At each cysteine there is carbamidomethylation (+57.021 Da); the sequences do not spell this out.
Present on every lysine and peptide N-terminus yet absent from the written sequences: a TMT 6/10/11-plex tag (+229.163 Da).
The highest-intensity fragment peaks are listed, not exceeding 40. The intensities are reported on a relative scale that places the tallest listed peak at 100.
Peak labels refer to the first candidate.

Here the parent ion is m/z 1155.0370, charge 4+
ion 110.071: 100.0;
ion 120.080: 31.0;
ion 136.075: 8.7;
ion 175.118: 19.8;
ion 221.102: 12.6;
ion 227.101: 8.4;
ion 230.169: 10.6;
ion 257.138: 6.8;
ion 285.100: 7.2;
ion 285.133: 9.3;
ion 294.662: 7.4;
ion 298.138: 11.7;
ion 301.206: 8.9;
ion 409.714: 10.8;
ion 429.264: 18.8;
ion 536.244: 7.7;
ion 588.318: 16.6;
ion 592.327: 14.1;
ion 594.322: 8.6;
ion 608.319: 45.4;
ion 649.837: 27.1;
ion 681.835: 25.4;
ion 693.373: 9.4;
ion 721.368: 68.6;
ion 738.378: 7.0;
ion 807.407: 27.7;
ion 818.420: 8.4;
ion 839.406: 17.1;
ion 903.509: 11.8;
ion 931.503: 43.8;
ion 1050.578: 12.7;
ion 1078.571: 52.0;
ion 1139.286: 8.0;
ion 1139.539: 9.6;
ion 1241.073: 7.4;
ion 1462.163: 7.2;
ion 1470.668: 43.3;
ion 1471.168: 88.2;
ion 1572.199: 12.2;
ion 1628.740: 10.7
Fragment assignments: 175.118 [y1] | 588.318 [y4] | 294.662 [y4++] | 1470.668 [y24++] | 301.206 [b1] | 429.264 [b2] | 592.327 [b3] | 721.368 [b4] | 818.420 [b5] | 931.503 [b6] | 1078.571 [b7] | 608.319 [b8++] | 681.835 [b9++] | 738.378 [b10++] | 839.406 [b12++] | 1462.163 [y24-NH3++] | 693.373 [a4] | 903.509 [a6] | 1050.578 [a7] | 227.101 [int(EP)] | 257.138 [int(FH-CO)] | 285.100 [int(HM(ox))] | 285.133 [int(FH)] | 298.138 [int(PEA)] | 110.071 [immonium H] | 120.080 [immonium F] | 136.075 [immonium Y] | 230.169 [intact tag] | 1471.168 [y24++ M+1]
Peptide: AQYEPLFHM(ox)LSDPEAYVFTCVNQTAEQQELEDEQRR (prob. 0.90)
Precursor mass error: -5.2 ppm
Intensity explained: 83%
Bond coverage: 13 of 35
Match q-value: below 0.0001
Measured neutral mass: 4616.119 Da
Order taken from the database: S11-D12, P13-D32, E33-R35

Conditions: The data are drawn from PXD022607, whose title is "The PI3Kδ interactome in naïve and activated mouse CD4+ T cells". Origin (species): Mus musculus. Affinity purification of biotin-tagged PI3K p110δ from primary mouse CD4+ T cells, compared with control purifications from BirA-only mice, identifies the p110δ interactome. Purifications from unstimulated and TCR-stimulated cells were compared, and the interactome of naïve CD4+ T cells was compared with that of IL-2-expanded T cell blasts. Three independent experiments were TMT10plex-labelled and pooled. Streptavidin pull-down of p110δ-AviTag or control from lysates; in-gel trypsin digestion; TMT10plex labelling; high-pH reversed-phase fractionation; nLC-MS/MS on Q Exactive Plus with HCD. Recorded for this sample: material: CD4+ T cell blasts; extract: streptavidin affinity purification; mixed: p110δ-AviTag vs control pull-down, unstimulated vs TCR-stimulated. Proteins were digested with trypsin. Instrument: Q Exactive Plus, HCD.